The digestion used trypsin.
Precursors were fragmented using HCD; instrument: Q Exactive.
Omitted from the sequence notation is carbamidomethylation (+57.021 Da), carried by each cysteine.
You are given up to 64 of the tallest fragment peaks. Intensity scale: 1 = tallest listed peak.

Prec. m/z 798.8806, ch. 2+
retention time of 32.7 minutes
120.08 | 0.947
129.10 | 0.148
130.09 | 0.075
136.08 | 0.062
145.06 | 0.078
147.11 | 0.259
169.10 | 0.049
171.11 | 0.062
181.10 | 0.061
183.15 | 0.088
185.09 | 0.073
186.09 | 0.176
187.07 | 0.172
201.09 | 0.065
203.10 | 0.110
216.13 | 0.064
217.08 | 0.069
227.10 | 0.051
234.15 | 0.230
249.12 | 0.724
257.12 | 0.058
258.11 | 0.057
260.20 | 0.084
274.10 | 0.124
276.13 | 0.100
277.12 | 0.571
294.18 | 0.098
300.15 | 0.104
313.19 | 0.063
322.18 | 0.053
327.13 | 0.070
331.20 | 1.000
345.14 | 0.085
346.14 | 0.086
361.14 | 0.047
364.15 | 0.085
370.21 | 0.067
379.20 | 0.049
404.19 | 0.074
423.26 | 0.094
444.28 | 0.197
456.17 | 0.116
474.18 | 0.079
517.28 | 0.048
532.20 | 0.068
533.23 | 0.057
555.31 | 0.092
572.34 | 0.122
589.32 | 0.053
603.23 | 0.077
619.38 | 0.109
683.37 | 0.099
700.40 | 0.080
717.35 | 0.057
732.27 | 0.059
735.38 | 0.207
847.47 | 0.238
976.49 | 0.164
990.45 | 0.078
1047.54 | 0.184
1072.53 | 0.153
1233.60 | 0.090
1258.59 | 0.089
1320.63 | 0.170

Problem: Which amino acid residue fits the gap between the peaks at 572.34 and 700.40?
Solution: Gap 128.06: glutamine (Q), residue mass 128.06.

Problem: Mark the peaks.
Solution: 120.08 = Imm-F; 129.10 = y1-H2O; 130.09 = y1-NH3; 145.06 = internal-SG; 147.11 = y1; 185.09 = internal-PS; 187.07 = internal-GE; 201.09 = internal-EA; 216.13 = y2-H2O; 217.08 = internal-ES; 234.15 = y2; 249.12 = a2; 257.12 = internal-QQ; 258.11 = internal-GEA; 274.10 = internal-ESG; 276.13 = internal-FQ; 277.12 = b2; 313.19 = y3-H2O; 331.20 = y3; 345.14 = internal-SGEA; 346.14 = b3-H2O; 364.15 = b3; 404.19 = internal-FQQ; 444.28 = y4; 517.28 = internal-FQQL; 532.20 = b5-H2O; 555.31 = y5-NH3; 572.34 = y5; 603.23 = b6-H2O; 683.37 = y6-NH3; 700.40 = y6; 732.27 = b7-H2O; 847.47 = y7; 976.49 = y8; 1047.54 = y9; 1233.60 = y11; 1320.63 = y12

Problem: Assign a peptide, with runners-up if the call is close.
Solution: FESGEAEFQQLPSK, confident, 99%

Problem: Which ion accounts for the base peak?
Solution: The ion at m/z 331.20 is y3, corresponding to the last 3 residues (PSK), charge 1+.

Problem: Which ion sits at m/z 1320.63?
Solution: Identity of m/z 1320.63: y12 - the last 12 residues (SGEAEFQQLPSK), charge 1+.

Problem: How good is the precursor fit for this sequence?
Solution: Compared with the calculated m/z (798.8807), the error amounts to -0.1 ppm.